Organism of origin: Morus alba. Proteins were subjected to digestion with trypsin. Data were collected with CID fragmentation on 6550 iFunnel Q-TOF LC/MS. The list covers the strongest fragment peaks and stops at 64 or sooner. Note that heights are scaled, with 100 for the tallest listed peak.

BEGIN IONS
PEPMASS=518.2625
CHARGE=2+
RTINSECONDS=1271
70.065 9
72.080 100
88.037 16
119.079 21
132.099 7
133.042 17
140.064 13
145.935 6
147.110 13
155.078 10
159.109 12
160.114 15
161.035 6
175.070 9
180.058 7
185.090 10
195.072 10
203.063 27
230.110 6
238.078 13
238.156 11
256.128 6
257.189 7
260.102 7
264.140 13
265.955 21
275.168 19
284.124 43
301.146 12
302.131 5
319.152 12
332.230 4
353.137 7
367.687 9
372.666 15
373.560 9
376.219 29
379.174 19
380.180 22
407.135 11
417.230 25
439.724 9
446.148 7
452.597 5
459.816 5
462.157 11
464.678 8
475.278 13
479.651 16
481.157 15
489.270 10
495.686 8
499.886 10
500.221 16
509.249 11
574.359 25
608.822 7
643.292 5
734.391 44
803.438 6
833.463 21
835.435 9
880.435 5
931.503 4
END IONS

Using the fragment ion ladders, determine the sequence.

The neutral mass is 1034.510 Da for the 2+ precursor at m/z 518.2625.

Beginning at water plus a proton (19.018), read the y ions from the C-terminus:
y1 147.110: +128.092 = K
y2 275.168: +128.058 = Q
y3 376.219: +101.051 = T
y4 475.278: +99.059 = V
y5 574.359: +99.081 = V
y6 734.391: +160.032 = C(+57.02)
y7 833.463: +99.072 = V
Last y -> MH+ (whole peptide): 202.05 = a gap, perhaps D + S

The b ions, taken from the N-terminus, build up from a proton (1.007):
b2 203.063: +202.056 = a gap, perhaps D + S
b3 302.131: +99.068 = V
b4 462.157: +160.026 = C(+57.02)

Putting the steps together: [gap 202.056]VC(+57.02)VVTQK. This is not a full sequence.

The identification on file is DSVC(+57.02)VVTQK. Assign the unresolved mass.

- DS: calculated 202.059, observed 202.056
Calculated mass 1034.507 Da; observed 1034.510 Da.

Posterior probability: 99%
Ion assignments:
72.080 → Imm-V
133.042 → Imm-C(cam)
147.110 → y1
175.070 → a2
203.063 → b2
230.110 → internal TQ
260.102 → internal VC(+57.02)
275.168 → y2
284.124 → b3-H2O
302.131 → b3
367.687 → y6++
376.219 → y3
417.230 → y7++
462.157 → b4
475.278 → y4
509.249 → precursor-H2O++
574.359 → y5
734.391 → y6
833.463 → y7